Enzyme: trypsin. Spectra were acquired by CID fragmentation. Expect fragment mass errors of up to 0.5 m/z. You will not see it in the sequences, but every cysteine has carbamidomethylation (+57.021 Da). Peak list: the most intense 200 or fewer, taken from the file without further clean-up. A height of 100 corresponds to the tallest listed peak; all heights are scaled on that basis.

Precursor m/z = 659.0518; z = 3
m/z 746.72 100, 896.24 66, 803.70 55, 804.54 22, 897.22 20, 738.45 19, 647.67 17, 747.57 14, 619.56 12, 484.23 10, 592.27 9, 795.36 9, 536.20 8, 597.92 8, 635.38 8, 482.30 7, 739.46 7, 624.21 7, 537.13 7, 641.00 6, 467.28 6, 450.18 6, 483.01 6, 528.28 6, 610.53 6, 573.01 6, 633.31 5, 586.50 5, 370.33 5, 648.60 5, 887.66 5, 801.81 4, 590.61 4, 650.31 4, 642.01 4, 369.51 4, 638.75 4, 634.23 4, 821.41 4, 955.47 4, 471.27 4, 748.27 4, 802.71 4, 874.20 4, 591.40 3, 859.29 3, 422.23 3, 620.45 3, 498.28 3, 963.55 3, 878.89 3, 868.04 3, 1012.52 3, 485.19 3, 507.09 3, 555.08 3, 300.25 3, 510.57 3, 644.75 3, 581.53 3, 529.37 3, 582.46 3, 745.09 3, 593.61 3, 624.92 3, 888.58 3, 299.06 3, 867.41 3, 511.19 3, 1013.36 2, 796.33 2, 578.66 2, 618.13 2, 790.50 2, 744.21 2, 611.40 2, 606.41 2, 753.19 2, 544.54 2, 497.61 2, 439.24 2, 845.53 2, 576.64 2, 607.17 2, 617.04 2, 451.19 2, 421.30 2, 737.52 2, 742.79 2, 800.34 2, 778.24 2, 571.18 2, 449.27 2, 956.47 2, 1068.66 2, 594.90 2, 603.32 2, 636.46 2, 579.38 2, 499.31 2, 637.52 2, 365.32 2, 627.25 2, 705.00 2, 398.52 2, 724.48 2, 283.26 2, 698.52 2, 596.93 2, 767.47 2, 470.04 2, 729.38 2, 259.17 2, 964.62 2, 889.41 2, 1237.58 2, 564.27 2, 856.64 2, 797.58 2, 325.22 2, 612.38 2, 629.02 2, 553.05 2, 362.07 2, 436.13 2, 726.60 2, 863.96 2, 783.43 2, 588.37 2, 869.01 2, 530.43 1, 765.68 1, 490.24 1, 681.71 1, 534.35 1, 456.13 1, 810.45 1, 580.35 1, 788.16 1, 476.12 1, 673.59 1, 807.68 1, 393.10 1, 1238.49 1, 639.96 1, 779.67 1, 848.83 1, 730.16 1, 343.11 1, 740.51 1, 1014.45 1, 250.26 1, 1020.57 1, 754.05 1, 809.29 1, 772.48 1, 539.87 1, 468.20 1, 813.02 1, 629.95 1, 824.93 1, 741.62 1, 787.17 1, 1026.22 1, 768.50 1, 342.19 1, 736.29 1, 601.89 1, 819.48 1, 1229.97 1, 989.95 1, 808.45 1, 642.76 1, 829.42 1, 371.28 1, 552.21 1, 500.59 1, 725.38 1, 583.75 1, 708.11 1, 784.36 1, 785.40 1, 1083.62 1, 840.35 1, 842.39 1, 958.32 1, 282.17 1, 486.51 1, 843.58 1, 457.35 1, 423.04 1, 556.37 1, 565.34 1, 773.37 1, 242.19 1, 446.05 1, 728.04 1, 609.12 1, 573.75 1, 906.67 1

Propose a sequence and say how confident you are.
ALGQNPTNAEVLK(+6.02)VLGNPK(+6.02)
ID confidence: confident

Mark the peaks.
421.30	y4
484.23	b5
485.19	b5+i
536.20	y15³⁺
633.31	y6
647.67	y12²⁺
746.72	y14²⁺
803.70	y15²⁺
896.24	y17²⁺

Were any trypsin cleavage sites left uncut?
No, none.

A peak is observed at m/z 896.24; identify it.
The signal at m/z 896.24 corresponds to y17²⁺, namely the last 17 residues (GQNPTNAEVLKVLGNPK), charge 2+.

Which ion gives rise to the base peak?
m/z 746.72 is labelled y14²⁺, which refers to the last 14 residues (PTNAEVLKVLGNPK), charge 2+.